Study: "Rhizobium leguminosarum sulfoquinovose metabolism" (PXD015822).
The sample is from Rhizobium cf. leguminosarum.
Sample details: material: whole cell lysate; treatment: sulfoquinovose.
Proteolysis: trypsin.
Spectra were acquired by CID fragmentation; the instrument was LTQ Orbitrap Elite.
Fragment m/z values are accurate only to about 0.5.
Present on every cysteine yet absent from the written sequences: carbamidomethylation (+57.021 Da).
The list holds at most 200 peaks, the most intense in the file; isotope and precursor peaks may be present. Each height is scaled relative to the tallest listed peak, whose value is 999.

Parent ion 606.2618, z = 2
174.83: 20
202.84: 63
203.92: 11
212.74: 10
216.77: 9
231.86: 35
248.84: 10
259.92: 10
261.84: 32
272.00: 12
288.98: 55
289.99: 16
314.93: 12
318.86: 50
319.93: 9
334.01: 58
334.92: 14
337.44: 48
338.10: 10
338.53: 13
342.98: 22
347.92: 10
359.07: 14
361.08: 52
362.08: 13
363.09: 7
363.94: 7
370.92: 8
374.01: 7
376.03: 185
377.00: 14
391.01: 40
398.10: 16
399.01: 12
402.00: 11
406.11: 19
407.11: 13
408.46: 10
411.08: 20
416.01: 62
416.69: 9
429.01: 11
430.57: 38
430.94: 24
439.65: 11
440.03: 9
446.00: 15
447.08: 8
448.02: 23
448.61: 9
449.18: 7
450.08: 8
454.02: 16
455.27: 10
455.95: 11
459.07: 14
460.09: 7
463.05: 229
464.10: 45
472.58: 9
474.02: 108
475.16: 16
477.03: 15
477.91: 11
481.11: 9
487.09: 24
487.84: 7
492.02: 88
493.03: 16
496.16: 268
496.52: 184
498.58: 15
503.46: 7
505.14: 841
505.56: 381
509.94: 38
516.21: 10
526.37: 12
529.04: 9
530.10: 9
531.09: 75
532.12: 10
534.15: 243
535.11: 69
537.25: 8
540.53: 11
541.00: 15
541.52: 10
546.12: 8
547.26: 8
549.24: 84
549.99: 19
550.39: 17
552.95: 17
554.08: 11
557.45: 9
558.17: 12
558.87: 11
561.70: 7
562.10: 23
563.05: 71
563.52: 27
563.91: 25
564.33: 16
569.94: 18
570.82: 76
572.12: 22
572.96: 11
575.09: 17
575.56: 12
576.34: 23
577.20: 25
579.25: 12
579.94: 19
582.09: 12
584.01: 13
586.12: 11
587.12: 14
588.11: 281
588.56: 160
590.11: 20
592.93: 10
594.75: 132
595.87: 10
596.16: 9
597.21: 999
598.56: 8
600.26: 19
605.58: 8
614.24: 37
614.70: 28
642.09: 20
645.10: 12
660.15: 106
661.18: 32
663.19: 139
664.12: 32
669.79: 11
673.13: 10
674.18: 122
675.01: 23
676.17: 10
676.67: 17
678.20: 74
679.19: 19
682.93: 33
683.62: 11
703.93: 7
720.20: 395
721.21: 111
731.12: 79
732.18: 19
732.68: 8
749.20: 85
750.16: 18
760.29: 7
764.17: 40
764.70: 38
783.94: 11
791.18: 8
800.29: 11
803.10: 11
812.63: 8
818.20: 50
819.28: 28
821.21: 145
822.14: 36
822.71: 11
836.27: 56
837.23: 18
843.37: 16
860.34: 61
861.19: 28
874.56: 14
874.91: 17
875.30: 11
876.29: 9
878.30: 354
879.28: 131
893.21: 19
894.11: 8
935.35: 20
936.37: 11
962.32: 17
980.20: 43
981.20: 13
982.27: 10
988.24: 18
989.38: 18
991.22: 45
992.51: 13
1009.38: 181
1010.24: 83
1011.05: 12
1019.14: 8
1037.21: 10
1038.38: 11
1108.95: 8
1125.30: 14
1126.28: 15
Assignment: AMMGTGEASGSGR (secure, 99%)
PTMs: none
Elemental formula: C45H78N16O19S2
Precursor error: +1.6 ppm
Bonds covered: 9 of 12
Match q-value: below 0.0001
Precursor neutral mass: 1210.509 Da
Peaks accounted for: 334.01: b3 | 376.03: y4 | 377.00: y4 M+1 | 391.01: b4 | 411.08: y9^2 | 463.05: y5 | 474.02: b5-H2O | 475.16: b5-H2O M+1 | 492.02: b5 | 493.03: b5 M+1 | 496.16: y11-H2O^2 | 505.14: y11^2 | 531.09: b6-H2O | 532.12: b6-H2O M+1 | 534.15: y6 | 535.11: y6 M+1 | 549.24: b6 | 597.21: parent-H2O^2 | 660.15: b7-H2O | 661.18: b7-H2O M+1 | 663.19: y7 | 664.12: y7 M+1 | 678.20: b7 | 679.19: b7 M+1 | 720.20: y8 | 721.21: y8 M+1 | 731.12: b8-H2O | 732.18: b8-H2O M+1 | 749.20: b8 | 750.16: b8 M+1 | 818.20: b9-H2O | 819.28: b9-H2O M+1 | 821.21: y9 | 822.14: y9 M+1 | 836.27: b9 | 837.23: b9 M+1 | 860.34: y10-H2O | 878.30: y10 | 879.28: y10 M+1 | 980.20: b11 | 981.20: b11 M+1 | 1009.38: y11 | 1010.24: y11 M+1